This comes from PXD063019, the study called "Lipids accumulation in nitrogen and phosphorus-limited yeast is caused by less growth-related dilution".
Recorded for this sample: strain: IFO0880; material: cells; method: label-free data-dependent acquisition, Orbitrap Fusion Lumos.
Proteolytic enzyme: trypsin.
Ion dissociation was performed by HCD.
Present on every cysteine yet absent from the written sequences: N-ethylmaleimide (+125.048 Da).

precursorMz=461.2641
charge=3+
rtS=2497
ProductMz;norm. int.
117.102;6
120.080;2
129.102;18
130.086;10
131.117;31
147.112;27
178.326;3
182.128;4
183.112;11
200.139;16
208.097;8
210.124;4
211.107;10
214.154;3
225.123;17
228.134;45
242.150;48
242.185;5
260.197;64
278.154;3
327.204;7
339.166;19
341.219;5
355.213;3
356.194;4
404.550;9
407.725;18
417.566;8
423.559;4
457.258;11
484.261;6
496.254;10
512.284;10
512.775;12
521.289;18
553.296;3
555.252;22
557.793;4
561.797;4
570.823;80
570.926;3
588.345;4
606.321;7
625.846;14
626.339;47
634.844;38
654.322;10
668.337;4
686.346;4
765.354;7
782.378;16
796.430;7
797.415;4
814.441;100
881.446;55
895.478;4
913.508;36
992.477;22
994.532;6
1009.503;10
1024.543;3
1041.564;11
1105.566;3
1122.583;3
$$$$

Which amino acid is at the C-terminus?
K (lysine).

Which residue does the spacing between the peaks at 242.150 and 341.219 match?
Here the gap is 99.069, a match for valine (V) with its residue mass of 99.068.

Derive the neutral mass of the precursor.
1380.770 Da, obtained as 3 × (m/z − 1.00728).

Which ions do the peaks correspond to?
147.112 -> y1, 260.197 -> y2, 588.345 -> y5, 814.441 -> y7, 407.725 -> y7 2+, 913.508 -> y8, 457.258 -> y8 2+, 1041.564 -> y9, 521.289 -> y9 2+, 570.823 -> y10 2+, 634.844 -> y11 2+, 242.150 -> b2, 341.219 -> b3, 1122.583 -> b10, 561.797 -> b10 2+, 129.102 -> y1-H2O, 130.086 -> y1-NH3, 242.185 -> y2-H2O, 796.430 -> y7-H2O, 797.415 -> y7-NH3, 1024.543 -> y9-NH3, 512.284 -> y9-H2O 2+, 512.775 -> y9-NH3 2+, 625.846 -> y11-H2O 2+, 626.339 -> y11-NH3 2+, 225.123 -> b2-NH3, 1105.566 -> b10-NH3, 214.154 -> a2, 200.139 -> int(QV-CO), 228.134 -> int(QV), 327.204 -> int(VQV), 356.194 -> int(QVQ), 555.252 -> int(PERGD), 668.337 -> int(PERGDI)

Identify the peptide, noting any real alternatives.
LQVQVPERGDIK
Reliability: 99%